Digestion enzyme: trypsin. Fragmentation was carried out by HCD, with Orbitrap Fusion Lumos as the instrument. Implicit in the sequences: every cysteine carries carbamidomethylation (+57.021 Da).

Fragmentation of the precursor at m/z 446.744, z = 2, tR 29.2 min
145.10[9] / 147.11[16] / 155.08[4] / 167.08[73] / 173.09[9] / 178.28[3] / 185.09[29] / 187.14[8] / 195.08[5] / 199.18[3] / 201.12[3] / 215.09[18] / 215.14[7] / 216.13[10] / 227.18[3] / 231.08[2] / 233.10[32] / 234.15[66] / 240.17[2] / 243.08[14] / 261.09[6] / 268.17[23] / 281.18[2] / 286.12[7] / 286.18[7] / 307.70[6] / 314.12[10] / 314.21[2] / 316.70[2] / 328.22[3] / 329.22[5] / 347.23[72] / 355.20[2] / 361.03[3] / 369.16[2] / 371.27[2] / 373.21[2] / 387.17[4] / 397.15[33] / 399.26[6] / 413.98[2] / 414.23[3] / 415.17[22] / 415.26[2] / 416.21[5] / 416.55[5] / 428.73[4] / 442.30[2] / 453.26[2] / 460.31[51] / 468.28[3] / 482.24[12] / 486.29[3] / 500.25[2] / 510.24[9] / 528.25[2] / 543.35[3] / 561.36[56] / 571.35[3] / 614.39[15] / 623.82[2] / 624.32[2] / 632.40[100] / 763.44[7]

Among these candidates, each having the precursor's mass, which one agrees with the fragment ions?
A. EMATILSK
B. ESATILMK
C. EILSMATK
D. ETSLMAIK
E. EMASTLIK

Choose A, EMATILSK. Matched b and y ions by option: 10 for A, 2 for B, 2 for C, 2 for D and 7 for E.

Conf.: firm, 99%
Peak identities:
145.10  AT-CO internal
147.11  y1
155.08  AT-H2O internal
173.09  AT internal
187.14  TI-CO internal
199.18  IL-CO internal
201.12  LS internal
215.14  TI internal
216.13  y2-H2O
227.18  IL internal
233.10  a2
234.15  y2
243.08  b2-H2O
261.09  b2
268.17  ATI-H2O internal
281.18  y5^2+
286.18  ATI internal
307.70  y6-H2O^2+
314.12  b3-H2O
314.21  ILS internal
316.70  y6^2+
328.22  TIL internal
329.22  y3-H2O
347.23  y3
373.21  y7-H2O^2+
399.26  ATIL internal
415.17  b4-H2O
415.26  TILS internal
442.30  y4-H2O
460.31  y4
528.25  b5-H2O
543.35  y5-H2O
561.36  y5
614.39  y6-H2O
632.40  y6
763.44  y7